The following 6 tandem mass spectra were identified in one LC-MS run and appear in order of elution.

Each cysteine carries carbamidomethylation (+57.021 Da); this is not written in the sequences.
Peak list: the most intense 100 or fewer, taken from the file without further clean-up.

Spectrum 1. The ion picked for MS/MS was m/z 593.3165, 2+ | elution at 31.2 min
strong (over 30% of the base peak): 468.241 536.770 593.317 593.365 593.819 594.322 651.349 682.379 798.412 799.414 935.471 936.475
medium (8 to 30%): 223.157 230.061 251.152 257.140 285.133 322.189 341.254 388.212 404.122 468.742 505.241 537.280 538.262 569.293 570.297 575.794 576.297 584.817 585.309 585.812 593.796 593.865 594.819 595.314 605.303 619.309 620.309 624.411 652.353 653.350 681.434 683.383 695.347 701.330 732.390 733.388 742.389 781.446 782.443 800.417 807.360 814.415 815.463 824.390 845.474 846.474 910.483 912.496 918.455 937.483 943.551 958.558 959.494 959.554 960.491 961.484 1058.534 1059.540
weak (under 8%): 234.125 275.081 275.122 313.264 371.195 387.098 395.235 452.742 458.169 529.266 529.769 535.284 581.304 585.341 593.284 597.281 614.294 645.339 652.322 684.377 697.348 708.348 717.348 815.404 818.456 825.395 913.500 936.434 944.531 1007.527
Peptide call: LHHFLSEFR
ID confidence: 99%
Calculated mass: 1184.6091 Da
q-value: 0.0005
Neutral mass: 1184.618 Da
Fragment assignments: y7+ (935.471) | y6+ (798.412) | y6+ isotope (799.414) | p++ (593.317) | p++ isotope (593.819) | y7+ isotope (936.475) | y7++ (468.241) | y5+ (651.349) | y8++ (536.770) | p++ 2nd isotope (594.322) | y6+ 2nd isotope (800.417) | p++ 3rd isotope (594.819) | y4+ (538.262) | b2+ (251.152) | y7++ isotope (468.742) | y5+ isotope (652.353) | y7+ 2nd isotope (937.483) | b3+ (388.212) | y2+ (322.189) | a2+ (223.157) | y7-NH3+ (918.455) | b4+ (535.284)
Probable co-eluting peptide: KPFIYEYAR [z=2] - y5+ (701.330) | y6+ (814.415) | y7+ (961.484) | y8+ (1058.534)

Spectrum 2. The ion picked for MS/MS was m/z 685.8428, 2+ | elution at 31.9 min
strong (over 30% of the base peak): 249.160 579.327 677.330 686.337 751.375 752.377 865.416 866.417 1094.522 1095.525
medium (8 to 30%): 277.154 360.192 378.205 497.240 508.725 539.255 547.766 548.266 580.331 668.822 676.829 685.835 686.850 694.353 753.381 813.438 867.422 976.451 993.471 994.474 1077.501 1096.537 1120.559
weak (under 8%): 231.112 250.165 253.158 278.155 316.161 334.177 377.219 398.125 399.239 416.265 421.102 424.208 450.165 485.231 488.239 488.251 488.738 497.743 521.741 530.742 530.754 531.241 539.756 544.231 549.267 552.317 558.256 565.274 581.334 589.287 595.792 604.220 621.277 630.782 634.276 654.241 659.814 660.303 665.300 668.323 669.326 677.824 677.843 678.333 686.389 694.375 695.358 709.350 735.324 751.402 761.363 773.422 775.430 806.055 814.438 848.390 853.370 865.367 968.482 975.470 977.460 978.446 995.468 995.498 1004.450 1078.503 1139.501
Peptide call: YITQNGDYQIR
ID confidence: 99%
Calculated mass: 1369.6626 Da
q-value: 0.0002
Neutral mass: 1369.671 Da
Fragment assignments: y7+ (865.416) | y9+ (1094.522) | y6+ (751.375) | y7+ isotope (866.417) | y9+ isotope (1095.525) | b6+ (677.330) | y4+ (579.327) | a2+ (249.160) | y6+ isotope (752.377) | y8+ (993.471) | y9++ (547.766) | y8+ isotope (994.474) | y7+ 2nd isotope (867.422) | y9-NH3+ (1077.501) | p-H2O++ (676.829) | y9++ isotope (548.266) | p++ (685.835) | y9+ 2nd isotope (1096.537) | y8-NH3+ (976.451) | y6+ 2nd isotope (753.381) | b3+ (378.205) | y9-NH3++ (539.255) | y4+ isotope (580.331) | y8++ (497.240) | b2+ (277.154) | y5+ (694.353) | b3-H2O+ (360.192) | y7-NH3+ (848.390) | y3+ (416.265) | a2+ isotope (250.165) | y9-NH3+ isotope (1078.503) | y8-NH3+ isotope (977.460) | y8-H2O++ (488.239) | b6-NH3+ (660.303) | y8-H2O++ isotope (488.738) | y5+ isotope (695.358) | internal-NGDY (450.165) | y8++ isotope (497.743) | y9-NH3++ isotope (539.756) | b2+ isotope (278.155) | b6+ isotope (678.333) | y4+ 2nd isotope (581.334) | y10-NH3++ (595.792) | y7-H2O++ (424.208) | y8-H2O+ (975.470) | y3-NH3+ (399.239) | b4-H2O+ (488.251)

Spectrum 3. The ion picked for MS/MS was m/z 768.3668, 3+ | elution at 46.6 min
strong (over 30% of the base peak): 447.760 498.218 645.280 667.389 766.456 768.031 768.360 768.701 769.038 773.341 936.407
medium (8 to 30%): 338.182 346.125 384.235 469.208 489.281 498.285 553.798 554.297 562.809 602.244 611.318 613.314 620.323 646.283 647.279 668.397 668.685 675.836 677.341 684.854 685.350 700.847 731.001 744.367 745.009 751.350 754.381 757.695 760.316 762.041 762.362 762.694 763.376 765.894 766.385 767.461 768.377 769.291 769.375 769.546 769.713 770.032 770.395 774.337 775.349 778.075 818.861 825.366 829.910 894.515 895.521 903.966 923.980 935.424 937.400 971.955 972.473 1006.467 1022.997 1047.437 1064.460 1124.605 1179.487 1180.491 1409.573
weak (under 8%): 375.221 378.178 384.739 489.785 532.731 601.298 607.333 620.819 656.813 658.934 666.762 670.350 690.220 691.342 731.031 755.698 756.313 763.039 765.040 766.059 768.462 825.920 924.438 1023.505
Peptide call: TQRPALVQTEDQYQFCYR
ID confidence: 99%
Calculated mass: 2302.0801 Da
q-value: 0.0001
Neutral mass: 2302.079 Da
Fragment assignments: y4+ (645.280) | y5+ (773.341) | b7+ (766.456) | b6+ (667.389) | y6+ (936.407) | y3+ (498.218) | b8++ (447.760) | y4+ isotope (646.283) | b8+ (894.515) | b11++ (620.323) | y8+ (1179.487) | p-H2O+++ isotope (762.694) | b9++ (498.285) | y2+ (338.182) | b6+ isotope (668.397) | b11-H2O++ (611.318) | y5+ isotope (774.337) | p-H2O+++ (762.362) | b12-NH3++ (675.836) | y11-H2O++ (760.316) | y10+ (1409.573) | y8+ isotope (1180.491) | b9-H2O++ (489.281) | b7+ isotope (767.461) | b14++ (829.910) | b8+ isotope (895.521) | y7-NH3+ (1047.437) | y7+ (1064.460) | b10-H2O++ (553.798) | y12++ (818.861) | internal-TED (346.125) | b10-H2O++ isotope (554.297) | b10+ (1124.605) | b10++ (562.809) | b7-NH3++ (375.221) | b11++ isotope (620.819) | y5-NH3+ (756.313) | y7++ (532.731) | b9-H2O++ isotope (489.785)

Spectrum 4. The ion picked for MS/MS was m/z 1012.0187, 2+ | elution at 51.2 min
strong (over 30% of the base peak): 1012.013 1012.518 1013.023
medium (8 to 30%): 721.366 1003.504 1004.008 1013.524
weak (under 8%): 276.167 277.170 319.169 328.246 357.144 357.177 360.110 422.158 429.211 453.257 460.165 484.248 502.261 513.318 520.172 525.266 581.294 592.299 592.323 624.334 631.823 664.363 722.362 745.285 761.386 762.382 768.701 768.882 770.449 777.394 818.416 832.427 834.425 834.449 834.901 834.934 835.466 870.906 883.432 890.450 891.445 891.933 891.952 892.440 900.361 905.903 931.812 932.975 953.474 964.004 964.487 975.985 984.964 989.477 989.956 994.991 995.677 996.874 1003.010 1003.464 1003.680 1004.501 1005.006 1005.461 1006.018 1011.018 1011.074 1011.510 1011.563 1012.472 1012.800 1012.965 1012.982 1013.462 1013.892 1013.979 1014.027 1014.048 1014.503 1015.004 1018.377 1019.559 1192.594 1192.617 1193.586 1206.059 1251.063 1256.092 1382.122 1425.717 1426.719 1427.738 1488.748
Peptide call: QLDLQYAGDGKLPAYNTR
ID confidence: 99%
Calculated mass: 2022.0171 Da
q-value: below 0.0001
Neutral mass: 2022.023 Da
Fragment assignments: p++ isotope (1012.518) | p++ (1012.013) | p-NH3++ isotope (1004.008) | p-NH3++ (1003.504) | y6+ (721.366) | y7+ (834.449) | p-NH3++ 2nd isotope (1004.501) | b6+ (761.386) | p-H2O++ (1003.010) | b7+ (832.427) | y9+ (1019.559) | b5-NH3+ (581.294) | y14-NH3++ (768.882) | y13+ isotope (1426.719) | p-NH3++ 3rd isotope (1005.006) | b6+ isotope (762.382) | y12++ (631.823) | y13+ (1425.717) | y14++ (777.394) | y2+ (276.167) | b3+ (357.177)

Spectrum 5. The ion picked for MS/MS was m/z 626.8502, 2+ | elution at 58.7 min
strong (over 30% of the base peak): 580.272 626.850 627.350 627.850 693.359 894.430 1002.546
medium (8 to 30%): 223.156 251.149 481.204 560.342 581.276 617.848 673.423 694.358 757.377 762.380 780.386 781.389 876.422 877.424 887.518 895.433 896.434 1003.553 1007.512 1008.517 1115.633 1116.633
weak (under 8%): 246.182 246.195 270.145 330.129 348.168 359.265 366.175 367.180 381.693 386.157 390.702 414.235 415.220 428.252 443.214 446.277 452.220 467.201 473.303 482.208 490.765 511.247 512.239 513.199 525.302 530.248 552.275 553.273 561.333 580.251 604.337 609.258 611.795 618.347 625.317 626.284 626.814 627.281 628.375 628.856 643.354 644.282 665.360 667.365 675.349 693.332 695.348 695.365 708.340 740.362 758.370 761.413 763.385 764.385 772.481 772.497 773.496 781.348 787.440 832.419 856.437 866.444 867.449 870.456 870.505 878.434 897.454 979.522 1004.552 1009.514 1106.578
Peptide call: HLDDVISNLVK
ID confidence: 99%
Calculated mass: 1251.6823 Da
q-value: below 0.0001
Neutral mass: 1251.686 Da
Fragment assignments: p++ (626.850) | p++ isotope (627.350) | b8+ (894.430) | b5+ (580.272) | y9+ (1002.546) | p++ 2nd isotope (627.850) | b6+ (693.359) | b8+ isotope (895.433) | b7-H2O+ (762.380) | y9+ isotope (1003.553) | b9+ (1007.512) | b2+ (251.149) | y10+ (1115.633) | b8-H2O+ (876.422) | b9+ isotope (1008.517) | y8+ (887.518) | b6+ isotope (694.358) | y5+ (560.342) | y6+ (673.423) | b5+ isotope (581.276) | b4+ (481.204) | p-H2O++ (617.848) | y10+ isotope (1116.633) | b8+ 2nd isotope (896.434) | b8-H2O+ isotope (877.424) | b7+ (780.386) | a2+ (223.156) | a5+ (552.275) | a9+ (979.522) | b3+ (366.175) | b7-H2O+ isotope (763.385) | b10+ (1106.578) | internal-DDV (330.129) | y9+ 2nd isotope (1004.552) | b6+ 2nd isotope (695.365) | y3+ (359.265) | a6+ (665.360) | b7-H2O+ 2nd isotope (764.385) | b3-H2O+ (348.168) | a5+ isotope (553.273) | y4+ (473.303) | b7-H2O++ (381.693) | internal-DVIS (415.220) | y7+ (772.497) | b9+ 2nd isotope (1009.514) | internal-LDDV (443.214) | b6-H2O+ (675.349) | y8-NH3+ (870.505) | b3+ isotope (367.180) | internal-ISNL (428.252) | y7+ isotope (773.496) | p-H2O++ isotope (618.347) | internal-VISN (414.235) | y2+ (246.182) | b7++ (390.702) | b4+ isotope (482.208) | b8-H2O+ 2nd isotope (878.434)

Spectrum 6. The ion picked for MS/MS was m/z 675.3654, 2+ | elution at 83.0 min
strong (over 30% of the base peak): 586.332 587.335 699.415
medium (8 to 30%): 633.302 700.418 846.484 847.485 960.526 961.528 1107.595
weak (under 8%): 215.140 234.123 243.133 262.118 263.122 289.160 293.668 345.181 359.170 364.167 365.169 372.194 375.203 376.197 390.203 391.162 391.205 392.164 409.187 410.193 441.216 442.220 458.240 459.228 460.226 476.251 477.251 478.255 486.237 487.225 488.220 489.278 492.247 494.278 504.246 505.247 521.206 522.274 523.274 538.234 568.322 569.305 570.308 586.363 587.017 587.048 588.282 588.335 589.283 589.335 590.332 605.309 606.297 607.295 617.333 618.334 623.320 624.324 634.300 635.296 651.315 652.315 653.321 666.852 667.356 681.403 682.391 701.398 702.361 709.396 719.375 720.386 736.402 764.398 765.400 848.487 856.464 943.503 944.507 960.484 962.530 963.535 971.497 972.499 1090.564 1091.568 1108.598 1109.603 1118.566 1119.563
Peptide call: ELFNFLPLSNR
ID confidence: 99%
Calculated mass: 1348.7139 Da
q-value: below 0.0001
Neutral mass: 1348.716 Da
Fragment assignments: y5+ (586.332) | y6+ (699.415) | y7+ (846.484) | y8+ (960.526) | y6+ isotope (700.418) | y7+ isotope (847.485) | y8+ isotope (961.528) | y9+ (1107.595) | b5-H2O+ (633.302) | internal-FNF (409.187) | b5+ (651.315) | y5-NH3+ (569.305) | y9+ isotope (1108.598) | b5-H2O+ isotope (634.300) | internal-FN (262.118) | b4+ (504.246) | b4-H2O+ (486.237) | b5+ isotope (652.315) | y8+ 2nd isotope (962.530) | a2+ (215.140) | b3+ (390.203) | y3+ (376.197) | a5+ (623.320) | y4+ (489.278) | internal-LFN (375.203) | b3-H2O+ (372.194) | y9+ 2nd isotope (1109.603) | y7+ 2nd isotope (848.487) | b2+ (243.133) | internal-LFNF (522.274) | b4+ isotope (505.247) | y8-NH3+ (943.503) | y6-NH3+ (682.391) | b6+ (764.398) | internal-FNF isotope (410.193) | y9-NH3+ (1090.564) | y5-NH3+ isotope (570.308) | y8-NH3+ isotope (944.507) | p-NH3++ isotope (667.356) | y3-NH3+ (359.170) | a5+ isotope (624.324) | internal-LFNF isotope (523.274) | b6+ isotope (765.400) | y5-H2O+ (568.322) | p-NH3++ (666.852) | y2+ (289.160) | b5+ 2nd isotope (653.321) | a6+ (736.402) | y8+ 3rd isotope (963.535) | y6-H2O+ (681.403) | b3+ isotope (391.205) | internal-FN-CO (234.123) | y9-NH3+ isotope (1091.568) | a4+ (476.251) | y5++ (293.668) | internal-FN isotope (263.122)

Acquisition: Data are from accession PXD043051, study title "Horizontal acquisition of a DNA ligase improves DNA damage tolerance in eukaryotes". The sample was sourced from Adineta vaga. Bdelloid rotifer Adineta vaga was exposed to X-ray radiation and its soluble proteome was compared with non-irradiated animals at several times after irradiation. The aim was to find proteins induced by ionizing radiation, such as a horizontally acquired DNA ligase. The sample: material: whole animal soluble protein extract. Enzyme used for proteolysis: trypsin. The instrument in this experiment was timsTOF Pro.